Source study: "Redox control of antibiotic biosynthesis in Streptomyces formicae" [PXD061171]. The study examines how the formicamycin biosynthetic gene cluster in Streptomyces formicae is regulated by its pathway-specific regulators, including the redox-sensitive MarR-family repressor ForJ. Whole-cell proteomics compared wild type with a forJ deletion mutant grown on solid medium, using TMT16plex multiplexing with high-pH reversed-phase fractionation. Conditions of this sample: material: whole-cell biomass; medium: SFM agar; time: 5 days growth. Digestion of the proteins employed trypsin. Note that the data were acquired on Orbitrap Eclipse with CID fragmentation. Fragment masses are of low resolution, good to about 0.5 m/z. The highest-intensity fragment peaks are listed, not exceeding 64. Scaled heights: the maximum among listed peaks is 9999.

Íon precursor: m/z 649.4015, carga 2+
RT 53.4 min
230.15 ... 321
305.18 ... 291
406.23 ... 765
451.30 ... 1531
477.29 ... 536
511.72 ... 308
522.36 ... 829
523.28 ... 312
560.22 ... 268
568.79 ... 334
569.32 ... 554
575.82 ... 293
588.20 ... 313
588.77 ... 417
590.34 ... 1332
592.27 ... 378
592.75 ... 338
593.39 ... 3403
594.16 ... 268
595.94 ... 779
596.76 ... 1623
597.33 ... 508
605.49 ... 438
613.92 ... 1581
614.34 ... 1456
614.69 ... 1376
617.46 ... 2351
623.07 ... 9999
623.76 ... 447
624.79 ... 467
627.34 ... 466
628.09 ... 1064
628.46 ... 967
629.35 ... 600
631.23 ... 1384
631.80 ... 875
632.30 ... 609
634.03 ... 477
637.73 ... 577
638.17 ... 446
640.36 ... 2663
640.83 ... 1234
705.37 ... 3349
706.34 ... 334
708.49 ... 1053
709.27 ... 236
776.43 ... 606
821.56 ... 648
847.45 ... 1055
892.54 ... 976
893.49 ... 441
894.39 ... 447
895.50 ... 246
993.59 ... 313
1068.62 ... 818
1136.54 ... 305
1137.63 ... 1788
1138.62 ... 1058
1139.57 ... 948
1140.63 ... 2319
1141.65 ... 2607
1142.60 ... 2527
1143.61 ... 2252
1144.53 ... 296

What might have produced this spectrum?
[+304.2071]-TALDAAK[+304.2071]
How sure: very strong, 99%
Could also be: none found

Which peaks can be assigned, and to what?
406.23 [b1], 451.30 [y1], 477.29 [b2], 522.36 [y2], 523.28 [y2 isotope], 590.34 [b3], 593.39 [y3], 640.36 [precursor-H2O++], 705.37 [b4], 706.34 [b4 isotope], 708.49 [y4], 776.43 [b5], 821.56 [y5], 847.45 [b6], 892.54 [y6], 893.49 [y6 isotope]

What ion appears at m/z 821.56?
m/z 821.56 is y5: the last 5 residues (LDAAK), charge 1+.

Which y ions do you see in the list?
y1, y2, y3, y4, y5 and y6.

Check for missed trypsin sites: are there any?
No site was missed.